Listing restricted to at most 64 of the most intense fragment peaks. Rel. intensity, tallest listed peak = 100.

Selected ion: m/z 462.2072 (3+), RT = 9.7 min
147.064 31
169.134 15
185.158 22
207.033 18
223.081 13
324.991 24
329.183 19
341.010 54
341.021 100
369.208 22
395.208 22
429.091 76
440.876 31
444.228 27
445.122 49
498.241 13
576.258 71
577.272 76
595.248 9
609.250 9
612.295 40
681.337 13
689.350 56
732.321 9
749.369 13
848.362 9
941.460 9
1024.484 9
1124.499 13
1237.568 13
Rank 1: M[Oxidation]LEM[Oxidation]VHNEHGR
Match probability: 0.99
Molecular formula: C55H89N19O19S2 | Error: -1.9 ppm | Matched intensity: 27% | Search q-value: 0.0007 | Order not shown by the fragments: E3-V5, G10-R11
Annotated peaks:
147.064 31 ?
169.134 15 ?
185.158 22 ?
207.033 18 ?
223.081 13 ?
324.991 24 ?
329.183 19 ?
341.010 54 ?
341.021 100 ?
369.208 22 y3+
395.208 22 ?
429.091 76 ?
440.876 31 prec-CH4SO+++
444.228 27 ?
445.122 49 ?
498.241 13 y4+
576.258 71 ?
577.272 76 b9++
595.248 9 y5-NH3+
609.250 9 ?
612.295 40 y5+
681.337 13 ?
689.350 56 ?
732.321 9 y6-NH3+
749.369 13 y6+
848.362 9 ?
941.460 9 ?
1024.484 9 ?
1124.499 13 y9+
1237.568 13 y10+

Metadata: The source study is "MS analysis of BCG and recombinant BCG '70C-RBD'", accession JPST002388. The sample: organism: Mycobacterium bovis BCG; medium: Sauton medium; extract: SDS-PAGE gel band, in-gel trypsin digest. Digestion: trypsin. Mass spectrometer used: TripleTOF 5600.